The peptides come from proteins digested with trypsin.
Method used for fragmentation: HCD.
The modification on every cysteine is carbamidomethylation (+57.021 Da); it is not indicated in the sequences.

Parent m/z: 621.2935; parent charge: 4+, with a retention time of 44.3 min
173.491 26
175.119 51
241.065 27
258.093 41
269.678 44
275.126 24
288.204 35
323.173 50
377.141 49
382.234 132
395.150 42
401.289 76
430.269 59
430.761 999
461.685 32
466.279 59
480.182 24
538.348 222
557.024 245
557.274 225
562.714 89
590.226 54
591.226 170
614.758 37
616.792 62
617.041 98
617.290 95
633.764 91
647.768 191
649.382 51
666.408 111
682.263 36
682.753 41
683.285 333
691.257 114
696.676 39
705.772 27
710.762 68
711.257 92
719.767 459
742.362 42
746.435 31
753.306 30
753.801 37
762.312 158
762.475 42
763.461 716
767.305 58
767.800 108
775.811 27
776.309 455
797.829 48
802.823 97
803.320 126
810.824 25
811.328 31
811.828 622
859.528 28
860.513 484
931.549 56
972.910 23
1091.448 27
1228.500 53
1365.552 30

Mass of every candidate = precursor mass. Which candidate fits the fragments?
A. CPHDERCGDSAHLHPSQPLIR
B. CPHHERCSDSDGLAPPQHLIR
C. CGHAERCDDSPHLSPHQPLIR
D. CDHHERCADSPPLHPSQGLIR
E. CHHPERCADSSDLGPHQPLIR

Final answer: B, CPHHERCSDSDGLAPPQHLIR. In terms of matched b and y ions, the counts are 7 for A, 23 for B, 8 for C, 4 for D and 8 for E.

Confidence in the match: almost certain, 99%
Explained peaks:
| m/z | ion |
|---|---|
| 175.119 | y1 |
| 288.204 | y2 |
| 401.289 | y3 |
| 538.348 | y4 |
| 269.678 | y4++ |
| 666.408 | y5 |
| 763.461 | y6 |
| 382.234 | y6++ |
| 860.513 | y7 |
| 430.761 | y7++ |
| 931.549 | y8 |
| 466.279 | y8++ |
| 696.676 | y18+++ |
| 742.362 | y19+++ |
| 557.024 | y19++++ |
| 258.093 | b2 |
| 395.150 | b3 |
| 590.226 | b9++ |
| 691.257 | b11++ |
| 719.767 | b12++ |
| 480.182 | b12+++ |
| 776.309 | b13++ |
| 811.828 | b14++ |
| 972.910 | b17++ |
| 649.382 | y5-NH3 |
| 746.435 | y6-NH3 |
| 377.141 | b3-H2O |
| 710.762 | b12-H2O++ |
| 711.257 | b12-NH3++ |
| 767.305 | b13-H2O++ |
| 767.800 | b13-NH3++ |
| 802.823 | b14-H2O++ |
| 803.320 | b14-NH3++ |
| 616.792 | precursor-H2O++++ |
| 617.041 | precursor-NH3++++ |
| 275.126 | int(HH) |
| 323.173 | int(PPQ) |
| 557.274 | y19++++ isotope |
| 617.290 | precursor-NH3++++ isotope |